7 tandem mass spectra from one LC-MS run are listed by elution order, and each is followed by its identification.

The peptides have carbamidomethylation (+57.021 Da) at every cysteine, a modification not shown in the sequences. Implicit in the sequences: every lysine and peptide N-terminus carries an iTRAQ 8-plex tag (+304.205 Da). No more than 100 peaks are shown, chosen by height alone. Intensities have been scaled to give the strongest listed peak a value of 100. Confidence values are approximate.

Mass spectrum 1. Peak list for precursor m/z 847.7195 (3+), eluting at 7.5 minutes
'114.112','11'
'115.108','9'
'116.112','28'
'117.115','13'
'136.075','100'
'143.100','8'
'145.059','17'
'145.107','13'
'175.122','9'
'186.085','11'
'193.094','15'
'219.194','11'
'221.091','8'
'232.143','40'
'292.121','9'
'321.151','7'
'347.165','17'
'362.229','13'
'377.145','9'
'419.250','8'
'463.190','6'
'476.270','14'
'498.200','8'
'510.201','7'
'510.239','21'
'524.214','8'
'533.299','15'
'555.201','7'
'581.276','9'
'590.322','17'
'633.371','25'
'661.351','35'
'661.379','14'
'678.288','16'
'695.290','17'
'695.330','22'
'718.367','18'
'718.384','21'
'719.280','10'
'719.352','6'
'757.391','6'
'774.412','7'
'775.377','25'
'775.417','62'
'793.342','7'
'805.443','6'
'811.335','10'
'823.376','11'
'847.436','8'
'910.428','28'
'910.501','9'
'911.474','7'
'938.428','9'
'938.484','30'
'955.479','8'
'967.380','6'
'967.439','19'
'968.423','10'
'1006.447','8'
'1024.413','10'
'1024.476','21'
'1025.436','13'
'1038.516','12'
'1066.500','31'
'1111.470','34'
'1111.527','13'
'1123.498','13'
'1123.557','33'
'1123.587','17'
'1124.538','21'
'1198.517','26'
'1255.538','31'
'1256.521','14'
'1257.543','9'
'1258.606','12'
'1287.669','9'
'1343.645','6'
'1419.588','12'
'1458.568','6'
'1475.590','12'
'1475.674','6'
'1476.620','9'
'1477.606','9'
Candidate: GGGGGAGGYQGYGSSGGSQNAYDGR
Match probability: 99%
Mass error: +5.8 ppm | Cleavages seen: 21 of 24 | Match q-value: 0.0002
Assignments: [(136.075, "imm(Y)"), (775.417, "b8+"), (232.143, "y2+"), (661.351, "b6+"), (1111.470, "y11+"), (1123.557, "b11+"), (1255.538, "y13+"), (938.484, "b9+"), (116.112, "reporter ion"), (1198.517, "y12+"), (633.371, "a6+"), (510.239, "y4+"), (718.384, "b7+"), (967.439, "y9+"), (590.322, "b5+"), (347.165, "y3+"), (678.288, "y6-NH3+"), (533.299, "b4+"), (476.270, "b3+"), (117.115, "reporter ion"), (362.229, "b1+"), (1475.590, "y15+"), (823.376, "y7+"), (114.112, "reporter ion"), (1024.413, "y22-H2O++"), (115.108, "reporter ion"), (175.122, "y1+"), (581.276, "y5+"), (1006.447, "y10-H2O+"), (419.250, "b2+"), (793.342, "y16-H2O++"), (757.391, "b8-H2O+"), (1458.568, "y15-NH3+"), (1343.645, "b13+")]

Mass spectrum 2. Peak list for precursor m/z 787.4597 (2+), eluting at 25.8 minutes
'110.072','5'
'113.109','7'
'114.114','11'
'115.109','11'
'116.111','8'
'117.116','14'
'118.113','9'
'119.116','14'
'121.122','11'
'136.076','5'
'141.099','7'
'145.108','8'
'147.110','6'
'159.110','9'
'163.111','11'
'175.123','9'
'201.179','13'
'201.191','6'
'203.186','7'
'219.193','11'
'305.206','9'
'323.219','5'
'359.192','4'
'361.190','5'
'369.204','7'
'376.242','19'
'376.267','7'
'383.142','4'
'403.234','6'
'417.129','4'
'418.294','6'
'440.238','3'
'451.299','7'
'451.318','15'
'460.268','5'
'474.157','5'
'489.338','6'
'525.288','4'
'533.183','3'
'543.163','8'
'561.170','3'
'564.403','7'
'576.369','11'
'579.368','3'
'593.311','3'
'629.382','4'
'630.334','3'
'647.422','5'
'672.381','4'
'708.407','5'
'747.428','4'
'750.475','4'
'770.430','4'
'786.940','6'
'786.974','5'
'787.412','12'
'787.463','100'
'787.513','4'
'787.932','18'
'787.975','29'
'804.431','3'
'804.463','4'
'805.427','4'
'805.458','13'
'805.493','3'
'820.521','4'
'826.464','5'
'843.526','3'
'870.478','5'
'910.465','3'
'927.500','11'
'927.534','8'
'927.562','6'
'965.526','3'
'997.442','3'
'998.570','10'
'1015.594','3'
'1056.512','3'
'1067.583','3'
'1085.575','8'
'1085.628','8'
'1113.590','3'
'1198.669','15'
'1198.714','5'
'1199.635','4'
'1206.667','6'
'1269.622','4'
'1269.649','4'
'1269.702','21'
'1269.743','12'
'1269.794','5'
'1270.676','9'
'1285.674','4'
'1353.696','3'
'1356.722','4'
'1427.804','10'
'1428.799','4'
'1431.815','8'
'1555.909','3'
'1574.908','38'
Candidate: ALSAPVLSAVGER
Match probability: 90%
Mass error: -5.9 ppm | Cleavages seen: 7 of 12 | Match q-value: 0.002
Assignments: [(1198.669, "y12+"), (117.116, "reporter ion"), (119.116, "reporter ion"), (114.114, "reporter ion"), (121.122, "reporter ion"), (115.109, "reporter ion"), (576.369, "b3+"), (998.570, "y10+"), (118.113, "reporter ion"), (175.123, "y1+"), (116.111, "reporter ion"), (927.534, "y9+"), (113.109, "reporter ion"), (489.338, "b2+"), (361.190, "y3+"), (843.526, "b6+"), (1067.583, "y11-H2O+")]

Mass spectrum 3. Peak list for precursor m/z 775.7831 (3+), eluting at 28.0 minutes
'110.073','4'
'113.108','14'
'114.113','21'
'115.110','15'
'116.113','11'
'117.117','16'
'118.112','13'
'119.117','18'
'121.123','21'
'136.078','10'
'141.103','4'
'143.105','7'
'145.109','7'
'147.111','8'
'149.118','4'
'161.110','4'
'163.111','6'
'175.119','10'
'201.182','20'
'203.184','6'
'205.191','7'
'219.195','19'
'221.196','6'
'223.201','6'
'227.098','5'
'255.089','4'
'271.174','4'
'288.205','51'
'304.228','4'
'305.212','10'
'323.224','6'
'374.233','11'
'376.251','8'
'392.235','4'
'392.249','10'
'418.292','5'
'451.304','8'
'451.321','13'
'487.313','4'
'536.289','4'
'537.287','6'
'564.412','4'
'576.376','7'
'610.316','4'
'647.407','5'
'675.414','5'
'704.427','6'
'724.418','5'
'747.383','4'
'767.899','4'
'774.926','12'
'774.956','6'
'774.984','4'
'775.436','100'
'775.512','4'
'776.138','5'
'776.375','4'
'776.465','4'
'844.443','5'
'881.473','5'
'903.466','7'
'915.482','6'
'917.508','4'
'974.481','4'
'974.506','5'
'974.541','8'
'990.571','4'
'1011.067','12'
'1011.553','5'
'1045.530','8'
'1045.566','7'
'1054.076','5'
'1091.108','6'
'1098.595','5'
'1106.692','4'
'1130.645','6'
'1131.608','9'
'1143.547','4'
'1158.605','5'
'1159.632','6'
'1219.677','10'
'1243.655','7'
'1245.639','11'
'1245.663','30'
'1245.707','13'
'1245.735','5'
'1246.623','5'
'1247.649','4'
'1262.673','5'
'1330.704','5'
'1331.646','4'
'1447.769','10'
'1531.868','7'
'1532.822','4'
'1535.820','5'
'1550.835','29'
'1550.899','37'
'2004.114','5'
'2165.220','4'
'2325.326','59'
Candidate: ATLNRFPDIDSVQLK
Match probability: 90%
Mass error: -1.7 ppm | Cleavages seen: 7 of 14 | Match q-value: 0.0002
Assignments: [(114.113, "reporter ion"), (119.117, "reporter ion"), (117.117, "reporter ion"), (115.110, "reporter ion"), (113.108, "reporter ion"), (118.112, "reporter ion"), (451.321, "y1+"), (116.113, "reporter ion"), (305.212, "cleaved tag"), (1447.769, "b10+"), (1219.677, "b8+"), (376.251, "b1+"), (704.427, "b4+"), (881.473, "b13++"), (724.418, "y10-H2O++"), (767.899, "b11++"), (564.412, "y2+"), (990.571, "b6-NH3+"), (1106.692, "y7+")]
Further peaks fit a co-eluting peptide: SIAAGVNVMDLR (2+, m/z 775.44): y1+ 175.119, y2+ 288.205, b4+ 647.407, y6+ 747.383, y9+ 974.506, b10+ 1262.673

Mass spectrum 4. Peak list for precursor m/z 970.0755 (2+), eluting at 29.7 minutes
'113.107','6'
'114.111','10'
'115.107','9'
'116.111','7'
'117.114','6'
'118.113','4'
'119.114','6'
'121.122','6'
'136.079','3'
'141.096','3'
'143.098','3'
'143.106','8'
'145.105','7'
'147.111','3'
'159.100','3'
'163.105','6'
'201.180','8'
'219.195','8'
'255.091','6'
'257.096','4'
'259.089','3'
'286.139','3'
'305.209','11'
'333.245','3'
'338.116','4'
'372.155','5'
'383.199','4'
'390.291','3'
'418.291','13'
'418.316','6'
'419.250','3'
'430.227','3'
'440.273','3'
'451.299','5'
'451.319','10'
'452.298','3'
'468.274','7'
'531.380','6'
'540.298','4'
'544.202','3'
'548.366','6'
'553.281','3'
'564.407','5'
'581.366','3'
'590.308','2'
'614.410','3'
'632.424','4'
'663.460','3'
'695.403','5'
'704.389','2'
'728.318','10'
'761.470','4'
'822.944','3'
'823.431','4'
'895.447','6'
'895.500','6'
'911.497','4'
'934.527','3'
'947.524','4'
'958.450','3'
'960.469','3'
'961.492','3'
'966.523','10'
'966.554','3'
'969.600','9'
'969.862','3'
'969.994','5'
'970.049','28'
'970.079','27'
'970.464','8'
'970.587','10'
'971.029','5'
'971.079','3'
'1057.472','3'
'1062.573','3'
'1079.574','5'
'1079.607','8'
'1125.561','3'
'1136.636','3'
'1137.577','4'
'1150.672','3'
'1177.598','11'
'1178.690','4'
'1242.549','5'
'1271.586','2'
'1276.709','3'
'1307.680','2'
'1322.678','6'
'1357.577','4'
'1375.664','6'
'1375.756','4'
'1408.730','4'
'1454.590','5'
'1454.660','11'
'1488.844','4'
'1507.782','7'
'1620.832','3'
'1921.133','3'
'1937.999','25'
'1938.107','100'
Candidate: ILTEGEDDVVLK
Match probability: 90%
Mass error: +11.8 ppm | Cleavages seen: 10 of 11 | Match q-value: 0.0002
Assignments: [(418.291, "b1+"), (1177.598, "b8+"), (451.319, "y1+"), (114.111, "reporter ion"), (115.107, "reporter ion"), (116.111, "reporter ion"), (121.122, "reporter ion"), (113.107, "reporter ion"), (119.114, "reporter ion"), (117.114, "reporter ion"), (531.380, "b2+"), (564.407, "y2+"), (1408.730, "y10+"), (118.113, "reporter ion"), (947.524, "b6+"), (761.470, "b4+"), (632.424, "b3+"), (1062.573, "b7+"), (614.410, "b3-H2O+"), (663.460, "y3+"), (1307.680, "y9+")]

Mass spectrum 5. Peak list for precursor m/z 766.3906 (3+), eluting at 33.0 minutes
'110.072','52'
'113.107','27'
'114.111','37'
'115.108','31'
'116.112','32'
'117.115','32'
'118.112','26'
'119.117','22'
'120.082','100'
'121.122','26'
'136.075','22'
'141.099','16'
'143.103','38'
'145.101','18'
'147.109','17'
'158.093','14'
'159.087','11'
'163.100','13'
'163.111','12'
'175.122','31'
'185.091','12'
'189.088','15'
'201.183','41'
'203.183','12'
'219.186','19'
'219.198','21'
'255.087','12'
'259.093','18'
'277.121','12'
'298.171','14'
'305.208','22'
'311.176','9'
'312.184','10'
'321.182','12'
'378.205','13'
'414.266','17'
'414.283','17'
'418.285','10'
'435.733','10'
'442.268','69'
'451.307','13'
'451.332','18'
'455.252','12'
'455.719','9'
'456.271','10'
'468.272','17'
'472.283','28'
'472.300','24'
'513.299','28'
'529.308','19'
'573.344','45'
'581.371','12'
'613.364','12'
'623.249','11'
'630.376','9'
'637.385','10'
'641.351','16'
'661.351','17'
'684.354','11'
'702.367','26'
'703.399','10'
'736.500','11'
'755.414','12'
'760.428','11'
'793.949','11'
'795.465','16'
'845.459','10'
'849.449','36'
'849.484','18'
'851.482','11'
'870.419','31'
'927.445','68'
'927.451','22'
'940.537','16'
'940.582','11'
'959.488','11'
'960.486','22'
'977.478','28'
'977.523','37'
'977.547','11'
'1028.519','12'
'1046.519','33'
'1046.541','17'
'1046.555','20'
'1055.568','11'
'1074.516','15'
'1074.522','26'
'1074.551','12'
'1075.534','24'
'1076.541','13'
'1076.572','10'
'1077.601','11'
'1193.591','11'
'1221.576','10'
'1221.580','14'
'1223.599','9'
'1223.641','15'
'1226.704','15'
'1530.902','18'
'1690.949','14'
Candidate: HAQNDGFFVQFETPSLR
Match probability: 99%
Mass error: -1.9 ppm | Cleavages seen: 14 of 16 | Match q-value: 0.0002
Assignments: [(442.268, "b1+"), (110.072, "imm(H)"), (573.344, "y5+"), (114.111, "reporter ion"), (977.523, "y8+"), (849.449, "y7+"), (1046.519, "a7+"), (116.112, "reporter ion"), (117.115, "reporter ion"), (175.122, "y1+"), (870.419, "b5+"), (115.108, "reporter ion"), (513.299, "b2+"), (472.283, "y4+"), (113.107, "reporter ion"), (121.122, "reporter ion"), (702.367, "y6+"), (118.112, "reporter ion"), (1074.522, "b7+"), (1075.534, "b7+ M+1"), (960.486, "y8-NH3+"), (119.117, "reporter ion"), (927.451, "b6+"), (414.283, "a1+"), (641.351, "b3+"), (1223.641, "y10+"), (1221.580, "b8+"), (158.093, "y1-NH3+"), (378.205, "b4++"), (1076.541, "b7+ M+2"), (455.252, "y4-NH3+"), (613.364, "a3+"), (755.414, "b4+"), (321.182, "b3++"), (1193.591, "a8+"), (684.354, "y6-H2O+"), (959.488, "y8-H2O+"), (312.184, "b3-H2O++"), (1076.572, "y9+"), (455.719, "b6-NH3++")]

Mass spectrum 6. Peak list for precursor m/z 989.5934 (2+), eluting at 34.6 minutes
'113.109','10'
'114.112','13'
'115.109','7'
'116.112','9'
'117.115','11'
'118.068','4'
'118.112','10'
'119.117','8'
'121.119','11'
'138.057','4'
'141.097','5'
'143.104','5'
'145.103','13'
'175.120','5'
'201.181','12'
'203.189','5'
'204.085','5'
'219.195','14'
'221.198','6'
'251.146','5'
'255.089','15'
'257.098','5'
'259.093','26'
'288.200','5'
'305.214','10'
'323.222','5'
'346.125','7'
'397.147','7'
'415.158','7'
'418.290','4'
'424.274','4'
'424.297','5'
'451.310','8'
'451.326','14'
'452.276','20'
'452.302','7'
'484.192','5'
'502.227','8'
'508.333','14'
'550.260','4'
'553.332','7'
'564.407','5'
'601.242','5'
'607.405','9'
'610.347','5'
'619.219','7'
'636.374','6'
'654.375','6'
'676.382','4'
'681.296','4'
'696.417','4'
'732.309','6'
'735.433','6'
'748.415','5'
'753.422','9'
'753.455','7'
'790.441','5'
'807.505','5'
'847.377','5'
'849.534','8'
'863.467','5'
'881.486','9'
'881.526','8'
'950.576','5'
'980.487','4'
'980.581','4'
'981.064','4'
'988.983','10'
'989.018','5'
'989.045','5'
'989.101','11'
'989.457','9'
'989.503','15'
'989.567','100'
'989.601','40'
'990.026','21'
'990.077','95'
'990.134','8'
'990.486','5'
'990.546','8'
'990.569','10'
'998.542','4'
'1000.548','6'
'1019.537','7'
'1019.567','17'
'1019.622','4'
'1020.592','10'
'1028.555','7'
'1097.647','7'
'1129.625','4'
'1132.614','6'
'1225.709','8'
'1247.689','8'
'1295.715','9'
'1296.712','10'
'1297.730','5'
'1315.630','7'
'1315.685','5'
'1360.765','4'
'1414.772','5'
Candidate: FTTVQFTGEVLK
Match probability: 99%
Mass error: +16.5 ppm | Cleavages seen: 10 of 11 | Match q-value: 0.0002
Assignments: [(452.276, "b1+"), (451.326, "y1+"), (114.112, "reporter ion"), (117.115, "reporter ion"), (121.119, "reporter ion"), (113.109, "reporter ion"), (305.214, "cleaved tag"), (118.112, "reporter ion"), (116.112, "reporter ion"), (881.486, "b5+"), (119.117, "reporter ion"), (849.534, "y5+"), (1225.709, "y8+"), (115.109, "reporter ion"), (753.455, "b4+"), (1028.555, "b6+"), (1097.647, "y7+"), (553.332, "b2+"), (636.374, "b3-H2O+"), (654.375, "b3+"), (735.433, "b4-H2O+"), (950.576, "y6+"), (1315.685, "b9+"), (564.407, "y2+"), (1414.772, "b10+"), (1129.625, "b7+"), (980.581, "precursor-H2O++"), (981.064, "precursor-NH3++")]

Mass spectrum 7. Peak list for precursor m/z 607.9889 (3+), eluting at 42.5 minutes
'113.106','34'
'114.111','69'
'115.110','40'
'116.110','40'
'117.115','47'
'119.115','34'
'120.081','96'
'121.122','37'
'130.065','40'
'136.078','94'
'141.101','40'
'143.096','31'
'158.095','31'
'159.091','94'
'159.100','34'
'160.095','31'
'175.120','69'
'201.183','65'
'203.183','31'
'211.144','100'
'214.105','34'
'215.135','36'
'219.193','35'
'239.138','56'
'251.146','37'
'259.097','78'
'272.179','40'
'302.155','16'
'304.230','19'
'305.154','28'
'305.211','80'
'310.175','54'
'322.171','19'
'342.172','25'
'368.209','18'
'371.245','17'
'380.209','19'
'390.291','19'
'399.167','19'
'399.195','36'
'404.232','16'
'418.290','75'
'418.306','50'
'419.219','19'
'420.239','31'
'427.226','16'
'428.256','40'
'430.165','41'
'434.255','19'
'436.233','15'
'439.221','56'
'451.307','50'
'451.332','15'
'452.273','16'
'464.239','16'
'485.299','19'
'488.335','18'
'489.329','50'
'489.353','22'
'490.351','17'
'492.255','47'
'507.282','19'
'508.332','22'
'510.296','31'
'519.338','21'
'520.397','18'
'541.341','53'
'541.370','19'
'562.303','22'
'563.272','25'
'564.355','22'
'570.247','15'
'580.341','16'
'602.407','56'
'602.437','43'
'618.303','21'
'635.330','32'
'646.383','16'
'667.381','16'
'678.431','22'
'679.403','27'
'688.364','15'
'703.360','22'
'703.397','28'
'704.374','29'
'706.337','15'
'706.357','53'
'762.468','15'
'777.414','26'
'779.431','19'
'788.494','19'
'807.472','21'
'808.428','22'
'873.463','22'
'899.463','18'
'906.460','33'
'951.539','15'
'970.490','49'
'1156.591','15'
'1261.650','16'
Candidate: LALWYEHLGM[+15.9949]IR
Match probability: 98%
Mass error: -25.5 ppm | Cleavages seen: 7 of 11 | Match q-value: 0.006
Assignments: [(159.091, "imm(W)"), (136.078, "imm(Y)"), (305.211, "cleaved tag"), (418.290, "b1+"), (175.120, "y1+"), (114.111, "reporter ion"), (602.407, "b3+"), (541.341, "y5-CH4SO+"), (489.329, "b2+"), (117.115, "reporter ion"), (492.255, "y4+"), (115.110, "reporter ion"), (116.110, "reporter ion"), (428.256, "y4-CH4SO+"), (121.122, "reporter ion"), (113.106, "reporter ion"), (119.115, "reporter ion"), (158.095, "y1-NH3+"), (788.494, "b4+"), (427.226, "y7-H2O++"), (436.233, "y7++"), (951.539, "b5+")]

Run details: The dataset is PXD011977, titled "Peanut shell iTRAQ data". The sample was obtained from Arachis hypogaea. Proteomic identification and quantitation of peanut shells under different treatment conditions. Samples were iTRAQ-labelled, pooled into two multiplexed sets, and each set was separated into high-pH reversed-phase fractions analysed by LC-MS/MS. Proteins were subjected to digestion with trypsin. The instrument used was TripleTOF 5600.